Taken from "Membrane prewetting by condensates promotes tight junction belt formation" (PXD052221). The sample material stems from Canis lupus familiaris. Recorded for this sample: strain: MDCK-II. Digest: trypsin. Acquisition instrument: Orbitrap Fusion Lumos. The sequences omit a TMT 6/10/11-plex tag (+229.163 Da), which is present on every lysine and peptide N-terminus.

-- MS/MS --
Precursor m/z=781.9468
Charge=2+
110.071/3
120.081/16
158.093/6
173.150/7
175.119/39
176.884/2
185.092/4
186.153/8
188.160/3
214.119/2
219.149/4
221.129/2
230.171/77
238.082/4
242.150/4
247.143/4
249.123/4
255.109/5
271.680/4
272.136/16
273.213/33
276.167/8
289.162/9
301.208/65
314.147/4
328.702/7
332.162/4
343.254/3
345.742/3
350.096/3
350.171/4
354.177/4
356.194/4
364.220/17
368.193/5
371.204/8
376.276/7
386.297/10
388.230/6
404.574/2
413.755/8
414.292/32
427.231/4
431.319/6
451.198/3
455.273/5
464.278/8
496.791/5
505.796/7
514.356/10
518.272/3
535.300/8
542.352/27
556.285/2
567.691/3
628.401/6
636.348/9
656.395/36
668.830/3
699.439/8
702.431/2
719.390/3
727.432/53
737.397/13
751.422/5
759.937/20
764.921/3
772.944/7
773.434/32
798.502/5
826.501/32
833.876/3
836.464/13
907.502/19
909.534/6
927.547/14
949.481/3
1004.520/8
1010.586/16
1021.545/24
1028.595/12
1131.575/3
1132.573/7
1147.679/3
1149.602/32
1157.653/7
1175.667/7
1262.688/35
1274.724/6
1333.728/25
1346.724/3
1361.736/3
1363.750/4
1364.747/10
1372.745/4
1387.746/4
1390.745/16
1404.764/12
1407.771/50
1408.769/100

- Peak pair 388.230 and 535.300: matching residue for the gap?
  Subtraction gives 147.070, which matches the residue mass of phenylalanine (F) (147.068).

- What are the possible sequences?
  ALQNAVTTFVNR
Chance of being right: 99%

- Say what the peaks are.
  - 175.119: y1 +R
- 289.162: y2 +N
- 388.230: y3 +V
- 535.300: y4 +F
- 636.348: y5 +T
- 737.397: y6 +T
- 836.464: y7 +V
- 907.502: y8 +A
- 1021.545: y9 +N
- 1149.602: y10 +Q
- 1262.688: y11 +L
- 301.208: b1 +A
- 414.292: b2 +L
- 542.352: b3 +Q
- 656.395: b4 +N
- 727.432: b5 +A
- 826.501: b6 +V
- 927.547: b7 +T
- 1028.595: b8 +T
- 1175.667: b9 +F
- 1274.724: b10 +V
- 158.093: y1-NH3
- 272.136: y2-NH3
- 371.204: y3-NH3
- 518.272: y4-NH3
- 719.390: y6-H2O
- 1004.520: y9-NH3
- 1132.573: y10-NH3
- 909.534: b7-H2O
- 1010.586: b8-H2O
- 1157.653: b9-H2O
- 273.213: a1
- 386.297: a2
- 514.356: a3
- 628.401: a4
- 699.439: a5
- 798.502: a6
- 772.944: prec-H2O++
- 773.434: prec-NH3++
- 214.119: internal VN
- 219.149: internal FV-CO
- 221.129: internal TF-CO
- 242.150: internal LQ
- 247.143: internal FV
- 249.123: internal TF
- 314.147: internal QNA
- 332.162: internal TTF-H2O
- 350.171: internal TTF
- 356.194: internal LQN
- 427.231: internal LQNA
- 120.081: immonium F
- 230.171: tag ion

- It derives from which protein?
  Hepatocyte growth factor-regulated tyrosine kinase substrate (HGS, A0A8C0PUN4), residues 647 to 658.

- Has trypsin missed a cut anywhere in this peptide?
  None.